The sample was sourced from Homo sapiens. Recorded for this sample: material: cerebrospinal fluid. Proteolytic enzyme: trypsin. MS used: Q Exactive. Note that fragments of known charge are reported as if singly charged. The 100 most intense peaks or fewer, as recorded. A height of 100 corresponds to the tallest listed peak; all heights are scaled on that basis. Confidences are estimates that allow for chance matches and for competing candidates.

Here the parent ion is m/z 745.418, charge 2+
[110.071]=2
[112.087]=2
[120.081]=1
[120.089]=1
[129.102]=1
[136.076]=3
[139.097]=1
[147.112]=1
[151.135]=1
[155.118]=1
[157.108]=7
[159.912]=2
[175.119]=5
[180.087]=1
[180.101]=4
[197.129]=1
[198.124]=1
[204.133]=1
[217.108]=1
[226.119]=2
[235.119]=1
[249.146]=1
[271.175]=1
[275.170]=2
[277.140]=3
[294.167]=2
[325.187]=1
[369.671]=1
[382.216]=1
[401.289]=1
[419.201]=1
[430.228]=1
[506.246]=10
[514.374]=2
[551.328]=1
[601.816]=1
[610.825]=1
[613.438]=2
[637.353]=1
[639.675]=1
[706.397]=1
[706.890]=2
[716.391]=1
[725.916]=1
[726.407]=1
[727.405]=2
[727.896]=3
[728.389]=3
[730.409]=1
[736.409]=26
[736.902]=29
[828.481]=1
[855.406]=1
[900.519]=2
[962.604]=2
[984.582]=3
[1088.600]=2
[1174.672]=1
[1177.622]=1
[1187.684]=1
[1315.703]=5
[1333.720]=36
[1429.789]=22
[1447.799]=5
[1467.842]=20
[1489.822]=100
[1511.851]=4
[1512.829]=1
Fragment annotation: 110.071 (imm(H)) | 112.087 (imm(R-NH3)) | 136.076 (imm(Y)) | 157.108 (y1-H2O) | 175.119 (y1) | 271.175 (y2-NH3) | 277.140 (b2-NH3) | 294.167 (b2) | 401.289 (y3) | 514.374 (y4) | 601.816 (b10^2+) | 613.438 (y5) | 736.409 (parent-H2O^2+) | 736.902 (parent-NH3^2+) | 962.604 (y8) | 1315.703 (b11) | 1333.720 (y11) | 1489.822 (parent)
Putative peptide: RHPDYSVVLLLR, carrying a sodium ion in place of a proton (+21.982 Da) at an undetermined site (90%)
Organism: Homo sapiens